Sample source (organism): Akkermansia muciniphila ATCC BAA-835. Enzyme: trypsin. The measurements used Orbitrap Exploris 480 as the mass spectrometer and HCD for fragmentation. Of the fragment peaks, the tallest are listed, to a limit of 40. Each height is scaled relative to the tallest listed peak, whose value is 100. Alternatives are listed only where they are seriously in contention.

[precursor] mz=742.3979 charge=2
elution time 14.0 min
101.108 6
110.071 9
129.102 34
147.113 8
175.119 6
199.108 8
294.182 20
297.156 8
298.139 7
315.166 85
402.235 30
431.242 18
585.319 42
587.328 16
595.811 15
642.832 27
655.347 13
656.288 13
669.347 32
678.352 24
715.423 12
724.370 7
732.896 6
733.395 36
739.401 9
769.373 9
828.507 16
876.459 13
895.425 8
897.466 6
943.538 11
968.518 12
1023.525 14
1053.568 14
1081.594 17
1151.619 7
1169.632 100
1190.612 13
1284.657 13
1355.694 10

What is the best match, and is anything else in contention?
KADPEDIKGVHFK, very high, 99%

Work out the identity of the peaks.
101.108 (a1); 110.071 (imm. H); 129.102 (y1-H2O); 147.113 (y1); 294.182 (y2); 297.156 (b3-H2O); 298.139 (b3-NH3); 315.166 (b3); 431.242 (y3); 585.319 (y10++); 587.328 (y5); 595.811 (b11++); 642.832 (y11++); 656.288 (b6); 669.347 (b12++); 678.352 (y12++); 715.423 (y6); 733.395 (precursor-H2O++); 769.373 (b7); 828.507 (y7); 897.466 (b8); 943.538 (y8); 1151.619 (y10-H2O); 1169.632 (y10); 1190.612 (b11); 1284.657 (y11); 1355.694 (y12)

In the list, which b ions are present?
b3, b6, b7, b8, b11 and b12.

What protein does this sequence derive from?
Glycosyl hydrolase family 98 putative carbohydrate-binding module domain-containing protein (Amuc_0026, B2UL84), residues 186 to 198.